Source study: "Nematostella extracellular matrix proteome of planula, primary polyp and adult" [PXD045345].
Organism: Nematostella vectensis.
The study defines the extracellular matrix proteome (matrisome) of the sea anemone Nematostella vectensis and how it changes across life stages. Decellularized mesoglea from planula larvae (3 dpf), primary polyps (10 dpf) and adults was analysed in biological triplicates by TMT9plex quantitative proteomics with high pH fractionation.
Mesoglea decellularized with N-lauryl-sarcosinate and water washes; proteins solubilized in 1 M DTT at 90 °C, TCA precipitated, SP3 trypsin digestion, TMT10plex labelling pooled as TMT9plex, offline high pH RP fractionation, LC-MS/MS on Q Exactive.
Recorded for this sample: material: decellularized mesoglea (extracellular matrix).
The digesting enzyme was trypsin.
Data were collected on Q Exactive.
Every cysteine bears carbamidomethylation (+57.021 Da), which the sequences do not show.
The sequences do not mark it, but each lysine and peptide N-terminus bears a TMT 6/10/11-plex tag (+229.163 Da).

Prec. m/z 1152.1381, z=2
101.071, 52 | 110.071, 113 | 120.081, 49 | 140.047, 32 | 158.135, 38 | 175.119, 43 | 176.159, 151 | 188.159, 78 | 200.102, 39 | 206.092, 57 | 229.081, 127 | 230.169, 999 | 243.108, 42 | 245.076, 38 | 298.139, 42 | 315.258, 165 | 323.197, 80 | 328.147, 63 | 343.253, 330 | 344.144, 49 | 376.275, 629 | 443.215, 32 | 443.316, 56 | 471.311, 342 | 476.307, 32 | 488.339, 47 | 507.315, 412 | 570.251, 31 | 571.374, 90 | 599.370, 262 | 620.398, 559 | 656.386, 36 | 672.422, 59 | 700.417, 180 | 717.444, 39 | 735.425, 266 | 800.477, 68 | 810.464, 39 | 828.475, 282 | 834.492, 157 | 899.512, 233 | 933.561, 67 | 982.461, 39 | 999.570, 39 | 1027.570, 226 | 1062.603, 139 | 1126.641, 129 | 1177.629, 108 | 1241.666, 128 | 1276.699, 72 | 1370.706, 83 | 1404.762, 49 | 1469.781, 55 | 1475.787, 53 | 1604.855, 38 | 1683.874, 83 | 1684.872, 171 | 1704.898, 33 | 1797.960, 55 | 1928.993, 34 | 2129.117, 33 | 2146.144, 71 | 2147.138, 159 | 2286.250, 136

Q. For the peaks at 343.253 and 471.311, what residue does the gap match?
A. Here the gap is 128.058, a match for glutamine (Q) with its residue mass of 128.059.

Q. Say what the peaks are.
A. {"101.071": "Imm-Q", "200.102": "internal QA", "230.169": "whole tag", "245.076": "internal DE", "315.258": "a1", "343.253": "b1", "344.144": "internal VDE", "376.275": "y1", "443.215": "internal VDEV", "443.316": "a2", "471.311": "b2", "507.315": "y2", "571.374": "a3", "599.370": "b3", "620.398": "y3", "672.422": "a4", "700.417": "b4", "735.425": "y4", "800.477": "a5", "810.464": "b5-H2O", "828.475": "b5", "834.492": "y5", "899.512": "b6", "933.561": "y6", "999.570": "a7", "1027.570": "b7", "1062.603": "y7", "1126.641": "b8", "1177.629": "y8", "1241.666": "b9", "1276.699": "y9", "1370.706": "b10", "1404.762": "y10", "1469.781": "b11", "1475.787": "y11", "1683.874": "b13", "1704.898": "y13"}

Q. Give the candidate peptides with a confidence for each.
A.
1) LQQTQAQVDEVVDIMK	0.99

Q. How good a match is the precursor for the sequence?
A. The calculated m/z is 1152.1377, so the error is +0.4 ppm.

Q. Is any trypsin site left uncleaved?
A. None present.

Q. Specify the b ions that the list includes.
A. b1, b2, b3, b4, b5, b6, b7, b8, b9, b10, b11 and b13.